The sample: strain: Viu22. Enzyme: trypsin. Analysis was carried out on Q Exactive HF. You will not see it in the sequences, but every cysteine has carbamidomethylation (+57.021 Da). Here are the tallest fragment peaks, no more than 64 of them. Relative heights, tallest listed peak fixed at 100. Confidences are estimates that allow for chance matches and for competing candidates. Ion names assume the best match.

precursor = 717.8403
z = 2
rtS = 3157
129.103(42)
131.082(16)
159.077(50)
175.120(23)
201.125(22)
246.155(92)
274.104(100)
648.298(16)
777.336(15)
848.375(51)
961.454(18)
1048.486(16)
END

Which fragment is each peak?
175.120,y1
246.155,y2
648.298,y6
777.336,y7
848.375,y8
961.454,y9
1048.486,y10
159.077,b2
274.104,b3
131.082,a2
201.125,internal-LS

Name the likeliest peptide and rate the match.
SADLSLAESEADAR
Confidence in the match: 99%

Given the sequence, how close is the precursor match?
The calculated m/z equals 717.8390; accordingly, the error equals +1.8 ppm.